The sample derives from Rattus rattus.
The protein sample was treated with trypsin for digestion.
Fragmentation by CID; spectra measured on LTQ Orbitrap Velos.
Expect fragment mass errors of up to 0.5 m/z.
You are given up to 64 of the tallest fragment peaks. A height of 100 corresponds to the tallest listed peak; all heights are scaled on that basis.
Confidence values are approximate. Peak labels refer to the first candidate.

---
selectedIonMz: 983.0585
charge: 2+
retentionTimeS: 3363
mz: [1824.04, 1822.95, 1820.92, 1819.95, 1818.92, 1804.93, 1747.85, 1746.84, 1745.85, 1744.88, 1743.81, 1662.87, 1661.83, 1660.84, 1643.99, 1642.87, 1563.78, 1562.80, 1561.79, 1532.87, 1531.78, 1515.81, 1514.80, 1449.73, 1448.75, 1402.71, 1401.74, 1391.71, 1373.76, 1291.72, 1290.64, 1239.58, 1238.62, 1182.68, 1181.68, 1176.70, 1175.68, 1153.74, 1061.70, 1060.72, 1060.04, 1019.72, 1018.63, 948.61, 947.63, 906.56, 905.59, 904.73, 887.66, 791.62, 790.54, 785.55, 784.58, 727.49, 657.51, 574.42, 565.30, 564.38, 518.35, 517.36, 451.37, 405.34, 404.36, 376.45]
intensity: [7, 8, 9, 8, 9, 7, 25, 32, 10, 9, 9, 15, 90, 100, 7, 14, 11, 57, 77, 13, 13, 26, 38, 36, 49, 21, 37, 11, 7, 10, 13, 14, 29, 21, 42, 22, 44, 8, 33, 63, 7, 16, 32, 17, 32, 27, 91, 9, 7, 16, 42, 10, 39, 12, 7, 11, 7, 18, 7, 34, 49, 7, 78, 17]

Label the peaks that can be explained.
451.37 -> y1 +K[iTRAQ8plex], 564.38 -> y2 +L, 727.49 -> y3 +Y, 784.58 -> y4 +G, 947.63 -> y5 +Y, 1060.72 -> y6 +L, 1175.68 -> y7 +D, 1290.64 -> y8 +D, 1391.71 -> y9 +T, 1448.75 -> y10 +G, 1561.79 -> y11 +L, 404.36 -> b1 +[iTRAQ8plex]-V, 517.36 -> b2 +L, 574.42 -> b3 +G, 790.54 -> b5 +TD, 905.59 -> b6 +D, 1018.63 -> b7 +L, 1181.68 -> b8 +Y, 1238.62 -> b9 +G, 1401.74 -> b10 +Y, 1514.80 -> b11 +L, 657.51 -> b4-H2O, 887.66 -> b6-H2O, 376.45 -> a1, 1153.74 -> a8, 405.34 -> b1 iso1, 518.35 -> b2 iso1, 565.30 -> y2 iso1, 785.55 -> y4 iso1, 791.62 -> b5 iso1, 906.56 -> b6 iso1, 948.61 -> y5 iso1, 1019.72 -> b7 iso1, 1061.70 -> y6 iso1, 1176.70 -> y7 iso1, 1182.68 -> b8 iso1, 1239.58 -> b9 iso1, 1291.72 -> y8 iso1, 1402.71 -> b10 iso1, 1449.73 -> y10 iso1, 1515.81 -> b11 iso1, 1562.80 -> y11 iso1

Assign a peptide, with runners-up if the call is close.
[iTRAQ8plex]-VLGTDDLYGYLK[iTRAQ8plex] (0.99)

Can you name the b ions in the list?
b1, b2, b3, b5, b6, b7, b8, b9, b10 and b11.

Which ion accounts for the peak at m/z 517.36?
m/z 517.36 is assigned as b2, that is, the first 2 residues (VL), charge 1+.

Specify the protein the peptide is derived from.
Casein kinase II subunit alpha (Csnk2a2, F7FH41, Rattus norvegicus), residues 361 to 372.